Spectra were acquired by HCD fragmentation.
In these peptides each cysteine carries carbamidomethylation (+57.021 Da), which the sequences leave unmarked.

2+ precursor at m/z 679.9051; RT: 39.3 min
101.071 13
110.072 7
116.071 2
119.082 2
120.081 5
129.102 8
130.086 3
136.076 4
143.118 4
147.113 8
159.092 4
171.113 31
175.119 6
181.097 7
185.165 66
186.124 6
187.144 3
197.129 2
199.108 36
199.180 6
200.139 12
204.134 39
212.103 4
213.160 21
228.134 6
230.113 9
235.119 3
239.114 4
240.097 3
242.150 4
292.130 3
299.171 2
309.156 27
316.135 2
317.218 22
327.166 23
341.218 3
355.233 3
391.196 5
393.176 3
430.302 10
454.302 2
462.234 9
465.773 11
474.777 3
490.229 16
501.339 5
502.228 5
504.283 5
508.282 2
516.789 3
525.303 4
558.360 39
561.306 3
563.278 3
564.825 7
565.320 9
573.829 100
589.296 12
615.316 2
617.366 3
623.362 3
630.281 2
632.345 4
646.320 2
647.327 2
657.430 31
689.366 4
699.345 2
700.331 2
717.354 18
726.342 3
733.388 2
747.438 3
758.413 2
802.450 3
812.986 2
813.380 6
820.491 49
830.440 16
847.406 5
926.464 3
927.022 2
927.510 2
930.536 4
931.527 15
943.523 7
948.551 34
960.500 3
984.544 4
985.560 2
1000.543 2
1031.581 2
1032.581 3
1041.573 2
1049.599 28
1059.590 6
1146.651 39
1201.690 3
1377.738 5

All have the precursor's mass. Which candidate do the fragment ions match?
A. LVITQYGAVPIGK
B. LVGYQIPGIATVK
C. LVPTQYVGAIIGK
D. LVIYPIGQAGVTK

LVPTQYVGAIIGK (C). Matched fragment ions of the b and y series: 7 for A, 6 for B, 16 for C and 5 for D.

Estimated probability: 99%
Peak annotations: imm. Q at 101.071; y1-H2O at 129.102; y1-NH3 at 130.086; imm. Y at 136.076; int(IG-CO) at 143.118; y1 at 147.113; int(IG) at 171.113; int(PT-H2O) at 181.097; a2 at 185.165; y2-H2O at 186.124; int(VP) at 197.129; int(PT) at 199.108; y2 at 204.134; int(TQ-H2O) at 212.103; b2 at 213.160; int(VGA) at 228.134; int(TQ) at 230.113; int(GAI) at 242.150; int(QY) at 292.130; int(PTQ-H2O) at 309.156; y3 at 317.218; int(PTQ) at 327.166; int(VGAI) at 341.218; int(GAII) at 355.233; int(QYV) at 391.196; int(TQY) at 393.176; y4 at 430.302; y9^2 at 474.777; int(PTQY) at 490.229; y5 at 501.339; y10-NH3^2 at 516.789; y10^2 at 525.303; y6 at 558.360; y11-H2O^2 at 564.825; y11-NH3^2 at 565.320; y11^2 at 573.829; int(PTQYV) at 589.296; y12^2 at 623.362; int(PTQYVG) at 646.320; y7 at 657.430; y8 at 820.491; y9-NH3 at 931.527; y9 at 948.551; y10-H2O at 1031.581; y10-NH3 at 1032.581; y10 at 1049.599; y11 at 1146.651